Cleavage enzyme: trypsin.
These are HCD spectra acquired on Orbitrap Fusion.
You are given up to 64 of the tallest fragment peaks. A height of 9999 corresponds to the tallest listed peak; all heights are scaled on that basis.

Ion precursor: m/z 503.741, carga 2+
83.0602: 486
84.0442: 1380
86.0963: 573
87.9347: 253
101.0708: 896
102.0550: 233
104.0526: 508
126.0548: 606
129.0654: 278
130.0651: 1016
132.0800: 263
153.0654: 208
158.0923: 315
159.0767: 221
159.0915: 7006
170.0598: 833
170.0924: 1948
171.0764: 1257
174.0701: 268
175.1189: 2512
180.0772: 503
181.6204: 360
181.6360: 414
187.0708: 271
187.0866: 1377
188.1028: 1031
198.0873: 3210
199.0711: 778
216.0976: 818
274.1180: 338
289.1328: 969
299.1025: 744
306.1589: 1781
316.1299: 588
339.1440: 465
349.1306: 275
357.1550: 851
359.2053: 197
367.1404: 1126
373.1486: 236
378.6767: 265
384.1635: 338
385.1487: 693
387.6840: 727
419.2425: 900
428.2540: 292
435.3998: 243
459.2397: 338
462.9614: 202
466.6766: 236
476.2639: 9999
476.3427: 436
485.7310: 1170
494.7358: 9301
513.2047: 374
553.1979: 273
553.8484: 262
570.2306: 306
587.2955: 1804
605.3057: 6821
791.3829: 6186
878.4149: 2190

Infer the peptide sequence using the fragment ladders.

Given a precursor m/z of 503.741 and a charge of 2+, the neutral mass equals 1005.467 Da.

In the y series, reading runs from the C-terminus and begins at water plus a proton (19.018):
y1 175.1189: +156.1011 = R
y2 306.1589: +131.0400 = M
y3 419.2425: +113.0836 = L/I
y4 476.2639: +57.0214 = G
y5 605.3057: +129.0418 = E
y6 791.3829: +186.0772 = W
y7 878.4149: +87.0320 = S
From: last y ion; to: whole peptide (MH+); difference: 128.06 = Q

matched_peptide = QSWEGLMR; calculated_mass = 1005.470 Da. Note that the steps do not separate L from I.

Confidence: 99%
Assigned peaks: imm. E-H2O 84.0442, imm. L/I 86.0963, a1 101.0708, imm. E 102.0550, imm. M 104.0526, y1-NH3 158.0923, int EG-CO 159.0767, imm. W 159.0915, y1 175.1189, int EG 187.0708, a2 188.1028, b2-H2O 198.0873, b2-NH3 199.0711, b2 216.0976, int SW 274.1180, y2-NH3 289.1328, y2 306.1589, int WE 316.1299, int WEG 373.1486, b3-H2O 384.1635, b3-NH3 385.1487, y6-NH3++ 387.6840, y3 419.2425, y4-NH3 459.2397, y4 476.2639, precursor-H2O++ 494.7358, b4-H2O 513.2047, b5-H2O 570.2306, y5-H2O 587.2955, y5 605.3057, y6 791.3829, y7 878.4149